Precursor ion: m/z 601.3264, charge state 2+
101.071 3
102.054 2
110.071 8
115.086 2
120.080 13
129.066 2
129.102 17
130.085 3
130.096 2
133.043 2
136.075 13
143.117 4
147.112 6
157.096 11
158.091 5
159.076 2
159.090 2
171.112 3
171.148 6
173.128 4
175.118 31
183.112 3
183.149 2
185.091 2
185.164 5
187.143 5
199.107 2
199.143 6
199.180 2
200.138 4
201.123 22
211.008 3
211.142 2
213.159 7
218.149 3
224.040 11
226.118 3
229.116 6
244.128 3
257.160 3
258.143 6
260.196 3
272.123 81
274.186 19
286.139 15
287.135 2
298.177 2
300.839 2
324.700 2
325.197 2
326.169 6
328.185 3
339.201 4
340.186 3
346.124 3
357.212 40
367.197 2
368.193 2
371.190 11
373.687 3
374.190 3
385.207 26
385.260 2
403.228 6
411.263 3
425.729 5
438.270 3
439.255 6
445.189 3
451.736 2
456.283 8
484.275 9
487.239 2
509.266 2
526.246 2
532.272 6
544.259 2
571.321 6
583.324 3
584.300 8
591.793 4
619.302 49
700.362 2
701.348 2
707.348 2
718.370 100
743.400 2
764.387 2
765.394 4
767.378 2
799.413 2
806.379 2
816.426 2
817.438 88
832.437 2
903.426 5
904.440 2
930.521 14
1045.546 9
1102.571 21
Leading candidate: VGDIVVSEEVR, probability 0.99
Modified residues: none
Chemical formula: C51H88N14O19
Monoisotopic mass: 1200.6350 Da
Precursor mass error: +2.7 ppm
Intensity explained: 73%
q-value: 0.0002
Assigned peaks: 102.054: immonium E, 129.102: a2, 157.096: b2, 158.091: y1-NH3, 171.148: internal-VV-CO, 175.118: y1, 185.164: internal-IV-CO, 199.143: internal-VV, 201.123: internal-DI-CO, 213.159: internal-IV, 229.116: internal-DI, 244.128: a3, 257.160: y2-NH3, 272.123: b3, 274.186: y2, 286.139: internal-GDI, 328.185: internal-DIV, 346.124: internal-SEE, 357.212: a4, 367.197: b4-H2O, 385.207: b4, 403.228: y3, 445.189: internal-VSEE, 456.283: a5, 484.275: b5, 532.272: y4, 619.302: y5, 700.362: y6-H2O, 701.348: y6-NH3, 718.370: y6, 799.413: b8, 817.438: y7, 930.521: y8, 1045.546: y9, 1102.571: y10

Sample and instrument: The sample was digested using trypsin. Measurements were performed with Q Exactive HF as the instrument.